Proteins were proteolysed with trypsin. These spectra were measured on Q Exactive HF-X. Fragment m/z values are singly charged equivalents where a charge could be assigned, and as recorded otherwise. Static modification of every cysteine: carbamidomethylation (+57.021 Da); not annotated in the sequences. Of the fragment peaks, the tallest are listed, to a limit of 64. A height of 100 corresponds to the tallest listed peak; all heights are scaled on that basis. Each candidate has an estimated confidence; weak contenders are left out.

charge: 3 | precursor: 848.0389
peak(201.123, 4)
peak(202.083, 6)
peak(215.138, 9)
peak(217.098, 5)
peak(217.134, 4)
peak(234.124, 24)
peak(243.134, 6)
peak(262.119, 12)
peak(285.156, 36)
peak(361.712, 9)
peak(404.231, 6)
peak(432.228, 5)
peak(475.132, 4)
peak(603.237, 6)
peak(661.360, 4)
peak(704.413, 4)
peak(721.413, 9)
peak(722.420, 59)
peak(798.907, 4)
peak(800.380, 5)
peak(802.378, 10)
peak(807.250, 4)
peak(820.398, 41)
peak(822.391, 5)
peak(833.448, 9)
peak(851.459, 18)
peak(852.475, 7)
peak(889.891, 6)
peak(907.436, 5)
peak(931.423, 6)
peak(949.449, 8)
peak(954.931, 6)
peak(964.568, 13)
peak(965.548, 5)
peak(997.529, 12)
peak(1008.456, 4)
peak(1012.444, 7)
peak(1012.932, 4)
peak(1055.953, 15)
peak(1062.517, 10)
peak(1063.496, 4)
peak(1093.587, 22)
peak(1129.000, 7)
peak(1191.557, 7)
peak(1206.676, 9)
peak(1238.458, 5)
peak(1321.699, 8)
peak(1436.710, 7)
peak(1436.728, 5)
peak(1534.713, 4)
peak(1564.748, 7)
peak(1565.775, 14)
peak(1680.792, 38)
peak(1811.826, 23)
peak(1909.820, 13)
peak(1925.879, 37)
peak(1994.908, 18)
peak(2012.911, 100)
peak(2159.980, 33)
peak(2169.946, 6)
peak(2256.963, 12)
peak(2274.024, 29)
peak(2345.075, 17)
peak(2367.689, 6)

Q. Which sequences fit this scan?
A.
1) VANFSNMDEDDIELEPER(+6.02)NS(+79.97)K(+4.03): almost certain, 99%

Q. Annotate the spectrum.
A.
y17-H3PO4	2012.911
y6-H3PO4	722.420
y6	820.398
y14-H3PO4	1680.792
y16-H3PO4	1925.879
b3	285.156
y18-H3PO4	2159.980
y19-H3PO4	2274.024
int NF-CO	234.124
y15-H3PO4	1811.826
y9-H3PO4	1093.587
y7-H3PO4	851.459
y20-H3PO4	2345.075
b18++	1055.953
y13-H3PO4	1565.775
y15	1909.820
int NF	262.119
y8	1062.517
y6-H2O	802.378
y10-H3PO4	1206.676
y6-H3PO4++	361.712
int IE-CO	215.138
y7	949.449
y11-H3PO4	1321.699
y16++	1012.444
y9	1191.557
a4	404.231
y14++	889.891
int IE	243.134
y7-H2O	931.423
int SN	202.083
y12-H3PO4	1436.728
b11	1238.458
b4	432.228
y12	1534.713
y11-H3PO4++	661.360
int DEDD	475.132

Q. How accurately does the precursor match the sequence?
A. Expected m/z 848.0398; deviation -1.1 ppm.

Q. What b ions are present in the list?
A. b3, b4, b11 and b18.

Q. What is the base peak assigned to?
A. m/z 2012.911 = y17-H3PO4; the last 17 residues (SNMDEDDIELEPERNSK), charge 1+ after loss of phosphoric acid.